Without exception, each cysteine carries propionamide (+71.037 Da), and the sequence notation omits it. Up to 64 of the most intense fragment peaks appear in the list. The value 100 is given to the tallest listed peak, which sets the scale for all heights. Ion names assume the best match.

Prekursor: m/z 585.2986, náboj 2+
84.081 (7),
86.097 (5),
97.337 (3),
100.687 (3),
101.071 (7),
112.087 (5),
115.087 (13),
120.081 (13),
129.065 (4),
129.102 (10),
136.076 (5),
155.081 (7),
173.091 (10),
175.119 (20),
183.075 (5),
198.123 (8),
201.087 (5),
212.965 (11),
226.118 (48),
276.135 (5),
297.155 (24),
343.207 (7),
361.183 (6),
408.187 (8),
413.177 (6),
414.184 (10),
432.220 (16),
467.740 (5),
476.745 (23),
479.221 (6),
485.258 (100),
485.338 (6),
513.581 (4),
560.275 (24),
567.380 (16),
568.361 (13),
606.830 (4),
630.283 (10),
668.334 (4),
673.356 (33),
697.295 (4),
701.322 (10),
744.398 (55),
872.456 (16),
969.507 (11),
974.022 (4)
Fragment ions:
y9 2+ 485.258
y7 744.398
internal-PQ 226.118
y6 673.356
y5 560.275
internal-APQ 297.155
y9-NH3 2+ 476.745
y1 175.119
y8 872.456
y4 432.220
y9 969.507
a2 173.091
internal-PQ-CO 198.123
b4-H2O 408.187
immonium Q 101.071
y3 361.183
b5-H2O 479.221
b2-H2O 183.075
immonium L/I 86.097
b2 201.087
immonium R-NH3 112.087
internal-AG 129.065
Best match: EAPQALQAGER (confidence 99%)
Mods: none | Elemental formula: C48H80N16O18 | Theoretical neutral mass: 1168.5836 Da | Precursor error: -0.9 ppm | Matched intensity: 71% | Cleavages seen: 8 of 10 | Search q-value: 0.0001 | Stretches of unproven order: E1-A2, G9-E10

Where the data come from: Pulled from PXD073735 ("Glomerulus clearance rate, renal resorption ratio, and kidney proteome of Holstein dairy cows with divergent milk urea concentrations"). The sample is from Bos taurus. The sample: strain: German Holstein; material: kidney cortex and medulla; medium: total mixed ration, 15% crude protein. The digesting enzyme was trypsin. Recorded on Q Exactive HF.